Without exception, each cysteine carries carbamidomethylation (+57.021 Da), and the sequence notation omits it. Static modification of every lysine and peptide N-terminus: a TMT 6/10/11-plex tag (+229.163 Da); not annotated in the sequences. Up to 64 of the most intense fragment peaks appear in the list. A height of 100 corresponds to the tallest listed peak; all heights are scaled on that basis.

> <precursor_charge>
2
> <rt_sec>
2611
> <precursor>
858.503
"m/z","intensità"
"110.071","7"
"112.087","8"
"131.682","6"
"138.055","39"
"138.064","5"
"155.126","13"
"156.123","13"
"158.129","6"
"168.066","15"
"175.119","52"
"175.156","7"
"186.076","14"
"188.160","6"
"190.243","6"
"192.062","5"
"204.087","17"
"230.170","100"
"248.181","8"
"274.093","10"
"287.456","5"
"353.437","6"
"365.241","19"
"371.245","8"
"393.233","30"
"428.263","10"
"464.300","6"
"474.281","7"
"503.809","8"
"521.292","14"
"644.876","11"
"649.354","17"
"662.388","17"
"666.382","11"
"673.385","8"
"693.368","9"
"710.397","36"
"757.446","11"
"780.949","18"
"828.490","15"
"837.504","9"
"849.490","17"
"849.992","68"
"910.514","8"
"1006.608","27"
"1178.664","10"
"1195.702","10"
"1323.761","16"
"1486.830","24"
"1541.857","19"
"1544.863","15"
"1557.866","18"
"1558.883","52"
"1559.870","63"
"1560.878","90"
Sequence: YQQKPGQGPVR (0.99)
Modified residues: only the fixed ones; Theoretical neutral mass: 1714.9884 Da; Intensity explained: 46%; Cleavages seen: 7 of 10; From protein: Ig-like domain-containing protein (A0AAA9SGJ8); Observed mass: 1714.991 Da; Termini: one end was not made by the enzyme
Peak assignments: 175.119 (y1) | 371.245 (y3) | 428.263 (y4) | 710.397 (y7) | 1195.702 (y9) | 1323.761 (y10) | 662.388 (y10^2) | 393.233 (b1) | 521.292 (b2) | 649.354 (b3) | 1006.608 (b4) | 644.876 (b7^2) | 673.385 (b8^2) | 693.368 (y7-NH3) | 1178.664 (y9-NH3) | 365.241 (a1) | 849.490 (precursor-H2O^2) | 849.992 (precursor-NH3^2) | 112.087 (imm. R-NH3) | 230.170 (intact tag)

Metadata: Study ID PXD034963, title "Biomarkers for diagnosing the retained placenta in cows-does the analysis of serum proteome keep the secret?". Derived from Bos taurus. Sample conditions: material: serum; time: 12-24 h after calving; mixed groups: retained placenta and physiologic puerperium samples plus pooled internal standard. Proteins were cut into peptides with trypsin. Acquisition instrument: Q Exactive.